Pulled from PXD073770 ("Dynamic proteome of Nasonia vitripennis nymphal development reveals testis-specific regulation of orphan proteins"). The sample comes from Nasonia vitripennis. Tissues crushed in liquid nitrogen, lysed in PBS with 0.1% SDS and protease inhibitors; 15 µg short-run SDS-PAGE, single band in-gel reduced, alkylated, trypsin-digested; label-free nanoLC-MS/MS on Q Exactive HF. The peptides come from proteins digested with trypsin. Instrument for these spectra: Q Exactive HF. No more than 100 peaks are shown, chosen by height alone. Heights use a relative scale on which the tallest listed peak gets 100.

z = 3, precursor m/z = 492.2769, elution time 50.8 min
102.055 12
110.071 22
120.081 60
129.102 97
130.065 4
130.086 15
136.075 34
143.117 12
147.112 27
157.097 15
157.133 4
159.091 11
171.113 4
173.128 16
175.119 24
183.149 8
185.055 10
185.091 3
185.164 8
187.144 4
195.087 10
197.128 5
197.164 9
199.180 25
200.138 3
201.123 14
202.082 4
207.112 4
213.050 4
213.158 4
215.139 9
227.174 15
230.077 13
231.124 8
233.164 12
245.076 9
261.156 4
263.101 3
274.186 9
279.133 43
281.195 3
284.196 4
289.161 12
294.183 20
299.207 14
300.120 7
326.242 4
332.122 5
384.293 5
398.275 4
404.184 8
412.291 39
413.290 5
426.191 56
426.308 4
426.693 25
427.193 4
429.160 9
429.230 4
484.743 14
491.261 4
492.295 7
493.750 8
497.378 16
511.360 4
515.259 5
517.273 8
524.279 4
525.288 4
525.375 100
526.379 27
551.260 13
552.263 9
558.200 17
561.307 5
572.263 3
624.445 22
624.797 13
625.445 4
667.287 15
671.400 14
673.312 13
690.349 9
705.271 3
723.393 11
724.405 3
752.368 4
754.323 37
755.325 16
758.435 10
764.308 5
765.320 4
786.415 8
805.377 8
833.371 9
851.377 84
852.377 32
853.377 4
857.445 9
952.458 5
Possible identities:
1. KAVILVPSDEEFK | very strong
Calculated monoisotopic mass: 1473.8079 Da; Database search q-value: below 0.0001; Order taken from the database: K1-A2, D9-E11
Identified fragments:
- 102.06: Imm-E
- 120.08: Imm-F
- 129.10: y1-H2O
- 130.09: y1-NH3
- 147.11: y1
- 200.14: b2
- 281.20: b3-H2O
- 284.20: internal AVI
- 294.18: y2
- 299.21: b3
- 300.12: internal PSD
- 326.24: internal VIL
- 384.29: a4
- 412.29: b4
- 426.19: y7²⁺
- 426.69: y7²⁺ 13C
- 427.19: y7²⁺ 13C2
- 429.16: internal PSDE
- 497.38: a5
- 525.38: b5
- 526.38: b5 13C
- 558.20: internal PSDEE
- 624.45: b6
- 625.45: b6 13C
- 667.29: y5
- 705.27: internal PSDEEF
- 754.32: y6
- 755.33: y6 13C
- 833.37: y7-H2O
- 851.38: y7
- 852.38: y7 13C
- 853.38: y7 13C2